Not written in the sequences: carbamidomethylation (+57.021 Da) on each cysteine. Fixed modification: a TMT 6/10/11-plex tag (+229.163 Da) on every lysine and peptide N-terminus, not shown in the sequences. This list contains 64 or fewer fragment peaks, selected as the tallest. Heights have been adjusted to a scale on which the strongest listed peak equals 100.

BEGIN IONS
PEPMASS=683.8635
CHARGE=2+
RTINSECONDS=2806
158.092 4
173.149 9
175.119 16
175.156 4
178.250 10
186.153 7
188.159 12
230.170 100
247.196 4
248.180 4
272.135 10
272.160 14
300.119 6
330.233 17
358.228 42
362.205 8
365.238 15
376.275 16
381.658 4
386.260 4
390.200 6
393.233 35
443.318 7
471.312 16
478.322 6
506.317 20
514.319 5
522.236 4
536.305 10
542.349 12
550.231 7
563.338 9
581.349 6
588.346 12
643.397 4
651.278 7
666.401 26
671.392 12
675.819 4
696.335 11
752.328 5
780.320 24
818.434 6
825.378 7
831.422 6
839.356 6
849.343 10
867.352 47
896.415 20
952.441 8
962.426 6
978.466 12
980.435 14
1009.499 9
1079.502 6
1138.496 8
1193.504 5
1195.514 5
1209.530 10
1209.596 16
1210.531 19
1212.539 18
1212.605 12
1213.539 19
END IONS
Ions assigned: {"tag ion": 230.17, "a1": 330.23, "b1": 358.23, "y1": 376.28, "a2": 443.32, "b2": 471.31, "y2": 536.31, "b3": 542.35, "a4": 643.40, "b4": 671.39, "y3": 696.34, "y4": 825.38, "b5": 831.42, "y5": 896.42, "y6": 1009.50}
Likeliest peptide: QIAECCK, very high, 99%
Monoisotopic mass: 1365.7150 Da; Matched intensity: 35%; Bond coverage: 6 of 6; Source protein: Alpha-fetoprotein (AFP, Q3SZ57); Order taken from the database: none

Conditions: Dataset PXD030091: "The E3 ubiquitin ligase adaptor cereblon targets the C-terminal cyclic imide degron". The study covers Homo sapiens and Bos taurus. Sample details: strain: MM.1S; material: cells. Enzyme used for proteolysis: trypsin. How were the spectra acquired? On Orbitrap Fusion Lumos, using HCD.